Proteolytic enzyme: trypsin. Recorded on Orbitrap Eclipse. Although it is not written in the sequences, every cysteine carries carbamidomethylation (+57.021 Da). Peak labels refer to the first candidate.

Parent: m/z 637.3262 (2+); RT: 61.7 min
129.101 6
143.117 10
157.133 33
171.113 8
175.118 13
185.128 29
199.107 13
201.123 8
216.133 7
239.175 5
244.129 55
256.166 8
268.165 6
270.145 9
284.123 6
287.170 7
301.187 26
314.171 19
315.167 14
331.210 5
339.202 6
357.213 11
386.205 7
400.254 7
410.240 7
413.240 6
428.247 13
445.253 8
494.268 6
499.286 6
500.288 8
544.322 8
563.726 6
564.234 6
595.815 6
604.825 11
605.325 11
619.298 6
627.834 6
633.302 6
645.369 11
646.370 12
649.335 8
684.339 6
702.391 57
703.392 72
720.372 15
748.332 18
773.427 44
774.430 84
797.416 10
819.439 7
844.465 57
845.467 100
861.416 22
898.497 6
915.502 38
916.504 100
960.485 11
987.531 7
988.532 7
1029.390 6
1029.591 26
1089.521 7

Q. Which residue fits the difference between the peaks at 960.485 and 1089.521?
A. For a gap of 129.036, the match is glutamate (E), with residue mass 129.043.

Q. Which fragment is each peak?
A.
- y3 +PGK, 301.187
- y6 +NAM[+15.9949], 633.302
- y7 +D, 748.332
- y8 +L, 861.416
- y9 +V, 960.485
- y10 +E, 1089.521
- b2 +AL, 185.128
- b3 +E, 314.171
- b4 +V, 413.240
- y1-18, 129.101
- y8-64, 797.416
- a2, 157.133
- p-64^2, 605.325

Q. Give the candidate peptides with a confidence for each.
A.
1) ALEVLDNAM[+15.9949]PGK (confidence 0.99)
Looks chimeric with: SGVLAAAGTVNGVR, charge 2, m/z 636.36; its peaks: y1 175.118, b3 244.129, y3 331.210, b4 357.213, b5 428.247, y4 445.253, b6 499.286, y5 544.322, y6 645.369, y7 702.391, y8 773.427, y9 844.465, y10 915.502